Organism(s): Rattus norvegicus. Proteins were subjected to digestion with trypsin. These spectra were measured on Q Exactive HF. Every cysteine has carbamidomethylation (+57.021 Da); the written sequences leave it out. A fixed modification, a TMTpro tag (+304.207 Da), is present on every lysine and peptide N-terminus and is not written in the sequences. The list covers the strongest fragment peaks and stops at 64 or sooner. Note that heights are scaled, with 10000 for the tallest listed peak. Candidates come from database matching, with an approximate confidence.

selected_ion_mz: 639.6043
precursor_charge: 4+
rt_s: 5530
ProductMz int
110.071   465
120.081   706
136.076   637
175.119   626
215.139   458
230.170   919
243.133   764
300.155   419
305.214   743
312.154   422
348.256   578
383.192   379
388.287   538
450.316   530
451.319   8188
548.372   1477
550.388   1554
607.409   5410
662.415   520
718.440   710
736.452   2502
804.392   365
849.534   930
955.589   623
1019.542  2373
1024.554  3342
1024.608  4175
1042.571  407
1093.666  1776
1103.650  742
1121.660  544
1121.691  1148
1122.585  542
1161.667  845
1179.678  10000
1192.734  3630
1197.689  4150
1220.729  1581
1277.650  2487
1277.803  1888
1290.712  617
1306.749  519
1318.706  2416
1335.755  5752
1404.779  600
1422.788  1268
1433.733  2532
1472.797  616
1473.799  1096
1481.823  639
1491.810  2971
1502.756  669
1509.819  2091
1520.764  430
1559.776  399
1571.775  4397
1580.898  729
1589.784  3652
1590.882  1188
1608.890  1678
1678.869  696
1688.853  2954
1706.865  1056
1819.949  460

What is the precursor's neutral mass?
Neutral mass: 2554.388 Da; formula: (m/z − 1.00728) × 4.

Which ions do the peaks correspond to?
451.319 = y1; 1335.755 = b7-H3PO4; 607.409 = y3; 1024.608 = b4-H3PO4; 1589.784 = b9-H2O; 1688.853 = b10-H2O; 1433.733 = b7; 736.452 = y4; 1318.706 = b6; 1509.819 = b9-H3PO4; 1608.890 = b10-H3PO4; 1220.729 = b6-H3PO4; 550.388 = y2; 1422.788 = b8-H3PO4; 1706.865 = b10; 849.534 = y5; 243.133 = internal LE; 305.214 = whole tag; 718.440 = y4-H2O; 1678.869 = a10; 1502.756 = b8-H2O; 955.589 = b3; 1290.712 = a6; 1121.660 = b5-H3PO4; 1122.585 = b4; 1819.949 = b11; 215.139 = internal LE-CO; 1520.764 = b8; 312.154 = internal PVD; 300.155 = internal LEG

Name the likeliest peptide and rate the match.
{"MSKS[Phospho]PVDSSVLEGVK": "strong"}

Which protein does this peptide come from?
PEX5-related protein (Pex5l, Q925N3), residues 420 to 434.

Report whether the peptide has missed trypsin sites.
1; cleavage was missed after K3.

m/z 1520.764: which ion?
m/z 1520.764 is b8: the first 8 residues (MSKSPVDS), charge 1+.

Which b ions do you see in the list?
b3, b4, b6, b7, b8, b10 and b11.